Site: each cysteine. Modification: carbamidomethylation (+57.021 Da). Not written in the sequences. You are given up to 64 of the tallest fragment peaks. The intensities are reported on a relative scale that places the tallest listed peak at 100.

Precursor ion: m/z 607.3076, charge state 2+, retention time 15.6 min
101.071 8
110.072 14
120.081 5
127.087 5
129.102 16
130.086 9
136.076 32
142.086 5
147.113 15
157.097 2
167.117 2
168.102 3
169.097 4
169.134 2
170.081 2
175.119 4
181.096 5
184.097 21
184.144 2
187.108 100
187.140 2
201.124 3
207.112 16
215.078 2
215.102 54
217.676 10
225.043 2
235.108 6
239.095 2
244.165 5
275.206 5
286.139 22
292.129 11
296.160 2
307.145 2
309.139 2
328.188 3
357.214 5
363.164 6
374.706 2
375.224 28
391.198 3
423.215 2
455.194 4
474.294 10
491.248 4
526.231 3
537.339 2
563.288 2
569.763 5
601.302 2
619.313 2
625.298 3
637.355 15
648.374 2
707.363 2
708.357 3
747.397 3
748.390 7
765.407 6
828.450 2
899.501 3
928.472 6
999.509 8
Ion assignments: y1+ +K = 147.11, y2+ +K(+100.02) = 375.22, y3+ +V = 474.29, y4+ +Y = 637.36, y5+ +Q = 765.41, y6+ +Y = 928.47, y7+ +A = 999.51, b2+ +DV = 215.10, b3+ +A = 286.14, y1-H2O+ = 129.10, y1-NH3+ = 130.09, y2-H2O+ = 357.21, y5-NH3+ = 748.39, a2+ = 187.11, internal AY-CO = 207.11, internal AY = 235.11, internal YQ = 292.13, internal VK(+100.02) = 328.19, internal AYQ = 363.16, internal QYV = 391.20, internal YQY = 455.19, internal YVK(+100.02) = 491.25, internal AYQY = 526.23, immonium Q = 101.07, immonium Y = 136.08
Likeliest peptide: DVAYQYVK(+100.02)K (prob. 99%)
Modified residues: succinylation on K8 | Formula: C56H84N12O18 | Theoretical neutral mass: 1212.6027 Da | Mass error: -1.7 ppm | Backbone bonds with an ion: 7 of 8 | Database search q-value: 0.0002 | Organism: Mus musculus | Order not fixed by the main ion series: D1-V2

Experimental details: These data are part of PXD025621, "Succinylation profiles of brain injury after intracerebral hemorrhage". Sample from Mus musculus. Experimental condition: strain: C57BL/6; material: brain tissue; treatment: sham (saline injection); time: 3 days after surgery; extract: succinyllysine-enriched peptides. The protein sample was treated with trypsin for digestion. Measured on Q Exactive HF (HCD).